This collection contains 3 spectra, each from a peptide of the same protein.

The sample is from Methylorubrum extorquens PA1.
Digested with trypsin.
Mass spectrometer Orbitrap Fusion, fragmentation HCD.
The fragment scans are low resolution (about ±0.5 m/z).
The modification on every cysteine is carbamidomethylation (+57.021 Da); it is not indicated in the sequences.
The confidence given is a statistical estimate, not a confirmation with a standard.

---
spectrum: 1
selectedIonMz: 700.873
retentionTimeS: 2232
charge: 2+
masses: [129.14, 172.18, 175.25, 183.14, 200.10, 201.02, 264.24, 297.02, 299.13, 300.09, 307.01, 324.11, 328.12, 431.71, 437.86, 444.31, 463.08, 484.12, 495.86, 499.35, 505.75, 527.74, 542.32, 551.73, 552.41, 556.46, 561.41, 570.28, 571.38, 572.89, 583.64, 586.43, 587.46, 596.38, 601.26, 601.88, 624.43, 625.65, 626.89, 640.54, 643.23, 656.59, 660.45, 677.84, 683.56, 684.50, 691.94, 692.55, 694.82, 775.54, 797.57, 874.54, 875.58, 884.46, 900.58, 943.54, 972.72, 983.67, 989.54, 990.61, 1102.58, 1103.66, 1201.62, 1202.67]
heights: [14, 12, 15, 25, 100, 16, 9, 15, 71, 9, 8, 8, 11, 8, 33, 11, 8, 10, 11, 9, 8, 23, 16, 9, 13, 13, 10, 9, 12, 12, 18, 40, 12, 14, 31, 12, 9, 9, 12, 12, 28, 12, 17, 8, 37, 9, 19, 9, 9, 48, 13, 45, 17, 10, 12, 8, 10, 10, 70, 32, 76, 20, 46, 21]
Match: AQVLDVDVEKER 99%
Annotated peaks: 172.18 (a2) | 175.25 (y1) | 183.14 (b2-NH3) | 200.10 (b2) | 299.13 (b3) | 437.86 (y7^2+) | 499.35 (a5) | 561.41 (y4) | 601.26 (y10^2+) | 660.45 (y5) | 691.94 (precursor-H2O^2+) | 775.54 (y6) | 874.54 (y7) | 875.58 (y7 13C) | 989.54 (y8) | 990.61 (y8 13C) | 1102.58 (y9) | 1103.66 (y9 13C) | 1201.62 (y10) | 1202.67 (y10 13C)

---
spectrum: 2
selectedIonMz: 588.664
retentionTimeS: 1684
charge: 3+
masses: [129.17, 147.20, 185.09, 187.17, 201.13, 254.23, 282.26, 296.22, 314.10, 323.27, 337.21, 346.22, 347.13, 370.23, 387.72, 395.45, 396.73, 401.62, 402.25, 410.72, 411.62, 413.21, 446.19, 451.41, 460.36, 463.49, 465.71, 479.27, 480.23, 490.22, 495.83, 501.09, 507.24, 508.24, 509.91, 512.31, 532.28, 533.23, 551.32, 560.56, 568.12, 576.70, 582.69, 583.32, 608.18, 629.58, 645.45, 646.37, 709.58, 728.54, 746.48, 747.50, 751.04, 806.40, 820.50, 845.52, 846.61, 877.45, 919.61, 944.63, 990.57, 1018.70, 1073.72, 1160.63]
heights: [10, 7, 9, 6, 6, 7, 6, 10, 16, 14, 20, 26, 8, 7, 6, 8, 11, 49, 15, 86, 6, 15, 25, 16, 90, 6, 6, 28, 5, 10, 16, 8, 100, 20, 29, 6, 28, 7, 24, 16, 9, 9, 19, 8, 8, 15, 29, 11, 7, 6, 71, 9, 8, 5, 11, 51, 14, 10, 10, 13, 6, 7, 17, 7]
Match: RVNHPSEVVTIGQTVK 99%
Annotated peaks: 129.17 (a1 or y1-H2O) | 147.20 (y1) | 254.23 (b4^2+) | 323.27 (y6^2+) | 346.22 (b6^2+) | 370.23 (b3) | 410.72 (b7^2+) | 451.41 (b8-H2O^2+) | 460.36 (b8^2+) | 465.71 (y13^3+) | 479.27 (a4) | 490.22 (b4-NH3) | 507.24 (b4 or b14^3+) | 509.91 (b9^2+) | 532.28 (y5) | 533.23 (y5 13C) | 551.32 (b10-H2O^2+) | 560.56 (b10^2+) | 582.69 (precursor-H2O^3+) | 629.58 (y12^2+) | 645.45 (y6) | 646.37 (y6 13C) | 709.58 (b13^2+) | 728.54 (y7-H2O) | 746.48 (y7) | 747.50 (y7 13C) | 751.04 (b14-H2O^2+) | 820.50 (b7) | 845.52 (y8) | 846.61 (y8 13C) | 919.61 (b8) | 944.63 (y9) | 1018.70 (b9) | 1073.72 (y10) | 1160.63 (y11)

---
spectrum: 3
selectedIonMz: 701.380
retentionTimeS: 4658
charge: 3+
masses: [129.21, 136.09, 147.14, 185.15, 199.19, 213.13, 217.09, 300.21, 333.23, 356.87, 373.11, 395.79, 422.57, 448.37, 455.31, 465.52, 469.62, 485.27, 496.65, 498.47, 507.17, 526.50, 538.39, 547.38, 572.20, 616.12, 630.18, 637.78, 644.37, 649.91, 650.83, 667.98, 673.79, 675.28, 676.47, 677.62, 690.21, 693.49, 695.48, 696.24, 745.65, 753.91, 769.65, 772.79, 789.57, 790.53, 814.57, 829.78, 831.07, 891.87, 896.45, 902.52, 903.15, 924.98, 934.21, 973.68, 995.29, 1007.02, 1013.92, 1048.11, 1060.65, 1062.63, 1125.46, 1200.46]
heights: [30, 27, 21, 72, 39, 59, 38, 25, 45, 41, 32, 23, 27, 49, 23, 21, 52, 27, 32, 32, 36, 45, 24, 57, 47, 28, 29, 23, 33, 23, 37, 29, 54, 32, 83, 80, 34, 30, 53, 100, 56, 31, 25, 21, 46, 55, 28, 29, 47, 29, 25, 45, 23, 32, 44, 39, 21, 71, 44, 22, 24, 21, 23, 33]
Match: IVSTSQEVEVQILEVDSVK 99%
Annotated peaks: 129.21 (y1-H2O) | 147.14 (y1) | 185.15 (a2) | 213.13 (b2) | 300.21 (b3) | 333.23 (y3) | 448.37 (y4) | 547.38 (y5) | 630.18 (y11^2+) | 676.47 (y6) | 695.48 (precursor-H2O^3+) | 745.65 (b7) | 769.65 (b14-H2O^2+) | 789.57 (y7) | 973.68 (b9) | 995.29 (y18^2+)

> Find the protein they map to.
30S ribosomal protein S1 (rpsA, A0A1S1P200).

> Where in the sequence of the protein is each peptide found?
RVNHPSEVVTIGQTVK (237-252), IVSTSQEVEVQILEVDSVK (331-349), AQVLDVDVEKER (427-438).

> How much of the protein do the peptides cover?
8%, that is 47 of 570 residues.